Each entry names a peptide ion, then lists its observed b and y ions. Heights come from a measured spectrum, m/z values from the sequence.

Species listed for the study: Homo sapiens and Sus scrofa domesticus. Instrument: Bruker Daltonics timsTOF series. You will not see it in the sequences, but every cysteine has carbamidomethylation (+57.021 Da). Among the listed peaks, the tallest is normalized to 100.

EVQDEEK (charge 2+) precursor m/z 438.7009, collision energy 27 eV
276.155;59% = y2
405.198;66% = y3
472.204;28% = b4
520.225;49% = y4
648.284;100% = y5
747.352;36% = y6

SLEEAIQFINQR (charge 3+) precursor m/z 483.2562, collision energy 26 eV
303.178;19% = y2
330.166;18% = b3
403.219;31% = y6²⁺
417.220;67% = y3
459.209;29% = b4
530.246;36% = b5
530.305;7% = y4
643.330;35% = b6
677.373;100% = y5
771.388;29% = b7
805.432;27% = y6
918.516;29% = y7
989.553;19% = y8

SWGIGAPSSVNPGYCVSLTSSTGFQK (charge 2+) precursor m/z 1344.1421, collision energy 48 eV
444.224;51% = b4
501.246;12% = b5
572.283;76% = b6
754.373;64% = y7
756.367;68% = b8
843.400;87% = b9
942.468;76% = b10
1055.537;70% = y10
1056.511;100% = b11
1153.564;30% = b12
1314.636;46% = y12

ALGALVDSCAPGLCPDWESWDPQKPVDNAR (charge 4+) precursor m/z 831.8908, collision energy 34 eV
313.187;81% = b4
336.177;78% = y6²⁺
426.271;37% = b5
512.780;80% = y9²⁺
525.340;42% = b6
640.366;64% = b7
671.347;60% = y6
706.849;61% = y12²⁺
727.398;99% = b8
771.371;97% = y13²⁺
958.466;61% = b10
970.450;100% = y16²⁺
1024.553;34% = y9
1050.466;39% = y17²⁺
1135.518;49% = y19²⁺
1184.045;48% = y20²⁺
1225.625;8% = b13
1385.655;42% = b14

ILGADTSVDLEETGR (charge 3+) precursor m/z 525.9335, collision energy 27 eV
333.188;54% = y3
462.231;57% = y4
470.261;21% = b5
571.309;40% = b6
591.273;100% = y5
658.341;58% = b7
704.357;15% = y6
819.384;56% = y7
872.436;42% = b9
1221.559;36% = y11

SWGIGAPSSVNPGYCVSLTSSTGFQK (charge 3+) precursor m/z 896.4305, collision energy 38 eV
274.119;50% = b2
275.171;100% = y2
331.140;86% = b3
422.240;29% = y3
444.224;89% = b4
479.261;89% = y4
572.283;49% = b6
580.309;59% = y5
667.341;43% = y6
669.336;70% = b7
739.353;72% = y13²⁺
754.373;48% = y7
756.367;50% = b8
767.864;68% = y14²⁺
816.390;92% = y15²⁺
855.421;39% = y8
873.412;44% = y16²⁺
942.468;82% = b10
968.505;39% = y9
1055.537;67% = y10
1056.511;72% = b11
1058.504;79% = y20²⁺
1094.023;69% = y21²⁺
1122.534;55% = y22²⁺
1154.605;22% = y11
1207.586;52% = y24²⁺
1314.636;23% = y12
1373.648;24% = b14
1533.679;20% = b15

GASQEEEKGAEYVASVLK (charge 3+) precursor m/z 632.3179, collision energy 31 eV
359.265;69% = y3
473.199;93% = b5
517.334;77% = y5
558.744;90% = b11²⁺
582.835;100% = y11²⁺
616.403;73% = y6
647.356;29% = y12²⁺
689.810;53% = b13²⁺
776.399;91% = y14²⁺
779.466;55% = y7
840.428;64% = y15²⁺
883.944;91% = y16²⁺
908.509;51% = y8
916.401;43% = b9
919.463;51% = y17²⁺
979.546;83% = y9
987.438;47% = b10
1116.480;51% = b11
1164.662;63% = y11

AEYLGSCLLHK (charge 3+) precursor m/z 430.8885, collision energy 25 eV
284.172;68% = y2
670.370;61% = y5
757.403;57% = y6
814.424;100% = y7
927.508;13% = y8

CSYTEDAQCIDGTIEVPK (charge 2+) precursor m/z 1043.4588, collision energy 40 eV
244.166;49% = y2
343.234;48% = y3
411.133;45% = b3
472.277;100% = y4
512.181;82% = b4
585.361;23% = y5
641.224;31% = b5
686.408;55% = y6
743.430;44% = y7
756.250;48% = b6
827.288;45% = b7
858.457;35% = y8
955.346;8% = b8
971.541;34% = y9
1115.377;8% = b9
1131.571;49% = y10
1228.461;8% = b10
1330.667;38% = y12
1501.557;15% = b13
1614.641;17% = b14
1675.784;15% = y15